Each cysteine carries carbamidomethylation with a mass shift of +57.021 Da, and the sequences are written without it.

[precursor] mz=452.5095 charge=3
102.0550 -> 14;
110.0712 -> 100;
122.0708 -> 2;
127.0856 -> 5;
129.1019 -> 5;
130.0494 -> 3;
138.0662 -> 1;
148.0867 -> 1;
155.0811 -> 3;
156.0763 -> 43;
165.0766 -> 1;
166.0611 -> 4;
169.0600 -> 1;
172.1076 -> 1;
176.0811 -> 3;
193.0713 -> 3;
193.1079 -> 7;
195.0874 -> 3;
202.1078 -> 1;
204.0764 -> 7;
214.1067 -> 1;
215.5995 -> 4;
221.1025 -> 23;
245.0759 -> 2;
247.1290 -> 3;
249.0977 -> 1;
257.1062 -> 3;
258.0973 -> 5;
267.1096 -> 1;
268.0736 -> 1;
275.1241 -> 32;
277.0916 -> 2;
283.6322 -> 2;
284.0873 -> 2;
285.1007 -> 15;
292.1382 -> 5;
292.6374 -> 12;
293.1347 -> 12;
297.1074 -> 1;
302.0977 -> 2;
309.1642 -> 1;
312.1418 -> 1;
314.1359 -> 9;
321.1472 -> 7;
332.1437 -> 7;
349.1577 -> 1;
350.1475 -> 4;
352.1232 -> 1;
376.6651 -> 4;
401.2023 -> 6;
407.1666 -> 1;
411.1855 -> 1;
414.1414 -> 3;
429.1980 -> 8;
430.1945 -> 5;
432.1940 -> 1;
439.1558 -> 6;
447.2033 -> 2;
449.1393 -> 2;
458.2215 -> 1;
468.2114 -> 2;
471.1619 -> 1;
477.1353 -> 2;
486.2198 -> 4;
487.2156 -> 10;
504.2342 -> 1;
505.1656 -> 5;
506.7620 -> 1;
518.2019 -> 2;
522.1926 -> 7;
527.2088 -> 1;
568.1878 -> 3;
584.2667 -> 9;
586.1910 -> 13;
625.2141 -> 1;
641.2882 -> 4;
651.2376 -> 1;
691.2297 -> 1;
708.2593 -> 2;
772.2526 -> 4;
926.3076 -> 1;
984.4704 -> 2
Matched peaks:
  156.0763 y1 +H
  293.1347 y2 +H
  430.1945 y3 +H
  215.5995 y3++
  487.2156 y4 +G
  584.2667 y5 +P
  292.6374 y5++
  641.2882 y6 +G
  321.1472 y6++
  285.1007 b2 +M(+15.99)H
  414.1414 b3 +E
  471.1619 b4 +G
  586.1910 b5 +D
  772.2526 b7 +EG
  138.0662 y1-H2O
  275.1241 y2-H2O
  376.6651 y7-H2O++
  527.2088 y10-H2O++
  221.1025 b2-CH4SO
  350.1475 b3-CH4SO
  407.1666 b4-CH4SO
  522.1926 b5-CH4SO
  651.2376 b6-CH4SO
  708.2593 b7-CH4SO
  257.1062 a2
  127.0856 int. GP-CO
  155.0811 int. GP
  195.0874 int. GH
  245.0759 int. DE
  249.0977 int. HE-H2O
  267.1096 int. HE
  284.0873 int. EGD-H2O
  292.1382 int. PGH
  302.0977 int. EGD
  332.1437 int. GHH
  349.1577 int. GPGH
  429.1980 int. PGHH
  439.1558 int. HEGD
  102.0550 immonium E
  110.0712 immonium H
Top candidate: M(+15.99)HEGDEGPGHHH
Probability correct: 98%
Modifications: oxidation on M1; Chemical formula: C54H74N20O20S; Monoisotopic mass: 1354.5109 Da; Mass error: -3.1 ppm; Protein: Protein S100-A9 (S100A9, P06702); Position in protein: 94-105; Species: Homo sapiens; Observed mass: 1354.507 Da; Order taken from the database: M1-H2

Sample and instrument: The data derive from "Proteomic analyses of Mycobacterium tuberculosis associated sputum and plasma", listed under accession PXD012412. The study covers Mycobacterium tuberculosis and Homo sapiens. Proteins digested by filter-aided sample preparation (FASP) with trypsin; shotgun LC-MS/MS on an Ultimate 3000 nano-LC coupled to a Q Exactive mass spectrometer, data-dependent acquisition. Sample conditions: extract: FASP tryptic digest. The protease used was trypsin. The fragmentation method was HCD, and the measurements were made on Q Exactive.